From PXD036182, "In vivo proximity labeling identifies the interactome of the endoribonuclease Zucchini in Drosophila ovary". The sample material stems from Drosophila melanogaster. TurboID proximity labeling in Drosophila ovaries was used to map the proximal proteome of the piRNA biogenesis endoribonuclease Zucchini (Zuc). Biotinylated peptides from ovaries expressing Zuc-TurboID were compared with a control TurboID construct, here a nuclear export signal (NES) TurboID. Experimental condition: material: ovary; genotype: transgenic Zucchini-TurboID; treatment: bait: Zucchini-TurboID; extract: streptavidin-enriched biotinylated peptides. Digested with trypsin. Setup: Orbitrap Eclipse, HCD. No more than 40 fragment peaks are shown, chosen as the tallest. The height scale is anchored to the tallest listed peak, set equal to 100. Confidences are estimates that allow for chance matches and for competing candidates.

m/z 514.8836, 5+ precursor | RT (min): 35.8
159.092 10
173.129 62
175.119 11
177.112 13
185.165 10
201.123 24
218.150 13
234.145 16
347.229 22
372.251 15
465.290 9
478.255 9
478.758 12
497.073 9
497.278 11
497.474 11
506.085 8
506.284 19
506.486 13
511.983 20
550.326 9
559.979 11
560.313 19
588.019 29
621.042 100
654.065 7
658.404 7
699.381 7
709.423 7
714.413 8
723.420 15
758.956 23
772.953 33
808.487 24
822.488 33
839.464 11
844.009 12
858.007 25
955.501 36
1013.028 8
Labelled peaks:
159.09  Imm-W
234.15  y2
347.23  y3
559.98  b13+++
560.31  b13+++ isotope
658.40  b5
839.46  b13++
955.50  b15++
Likeliest peptide: LRKPYIWSYSRLNMTNTVLSK [very likely, 90%]
Modified residues: none
Calculated monoisotopic mass: 2569.3839 Da
Precursor error: -0.9 ppm
Observed mass: 2569.382 Da
Residues the ladder does not order: L1-Y5, I6-N13, M14-T15, N16-V18, S20-K21